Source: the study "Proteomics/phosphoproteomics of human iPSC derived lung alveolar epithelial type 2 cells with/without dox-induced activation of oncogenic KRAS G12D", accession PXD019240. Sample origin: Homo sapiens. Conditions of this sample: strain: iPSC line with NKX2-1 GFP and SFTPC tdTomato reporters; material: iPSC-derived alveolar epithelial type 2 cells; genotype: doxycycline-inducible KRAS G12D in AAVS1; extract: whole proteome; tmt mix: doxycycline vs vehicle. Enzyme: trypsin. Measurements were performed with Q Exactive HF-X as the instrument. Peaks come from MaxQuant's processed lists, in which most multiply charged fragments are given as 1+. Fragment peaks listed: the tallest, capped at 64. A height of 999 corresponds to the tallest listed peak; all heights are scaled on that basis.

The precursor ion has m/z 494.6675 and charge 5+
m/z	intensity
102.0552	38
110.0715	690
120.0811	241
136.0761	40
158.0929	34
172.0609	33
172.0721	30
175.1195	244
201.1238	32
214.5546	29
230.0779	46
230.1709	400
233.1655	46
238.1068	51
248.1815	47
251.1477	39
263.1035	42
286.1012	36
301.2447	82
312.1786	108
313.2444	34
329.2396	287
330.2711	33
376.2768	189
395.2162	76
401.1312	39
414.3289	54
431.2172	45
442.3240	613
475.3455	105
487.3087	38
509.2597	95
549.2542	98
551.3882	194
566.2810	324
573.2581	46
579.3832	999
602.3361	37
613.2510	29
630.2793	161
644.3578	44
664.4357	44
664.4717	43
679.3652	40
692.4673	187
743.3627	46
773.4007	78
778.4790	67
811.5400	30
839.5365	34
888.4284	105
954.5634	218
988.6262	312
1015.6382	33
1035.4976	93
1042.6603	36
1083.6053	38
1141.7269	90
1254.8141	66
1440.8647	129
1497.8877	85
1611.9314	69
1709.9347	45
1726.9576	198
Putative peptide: (tmt)-VIHLFDEK(tmt)GNDLGNM(ox)HR (0.99)
Modifications: a TMT 6/10/11-plex tag on the N-terminus, a TMT 6/10/11-plex tag on K8 and oxidation on M15
Theoretical neutral mass: 2468.3000 Da
Precursor error: +0.4 ppm
Bonds covered: 15 of 16
From protein: Translation initiation factor IF-3, mitochondrial (MTIF3, Q9H2K0)
Protein positions: 86-102
Protein's organism: Homo sapiens
Residues whose order the peaks leave open: N14-M15
Matched peaks: 175.12 (y1 +R), 312.18 (y2 +H), 573.26 (y4 +NM(ox)), 630.28 (y5 +G), 743.36 (y6 +L), 329.24 (b1 +(tmt)-V), 442.32 (b2 +I), 579.38 (b3 +H), 692.47 (b4 +L), 839.54 (b5 +F), 954.56 (b6 +D), 1083.61 (b7 +E), 1440.86 (b8 +K(tmt)), 1497.89 (b9 +G), 1611.93 (b10 +N), 1726.96 (b11 +D), 158.09 (y1-NH3), 395.22 (y3-CH4SO), 509.26 (y4-CH4SO), 566.28 (y5-CH4SO), 613.25 (y5-NH3), 679.37 (y6-CH4SO), 1709.93 (b11-NH3), 301.24 (a1), 414.33 (a2), 551.39 (a3), 664.47 (a4), 811.54 (a5), 172.07 (int. GN), 230.08 (int. ND), 263.10 (int. FD), 487.31 (int. EK(tmt)), 602.34 (int. DEK(tmt)), 644.36 (int. K(tmt)GND), 102.06 (immonium E), 110.07 (immonium H), 120.08 (immonium F), 230.17 (tag ion)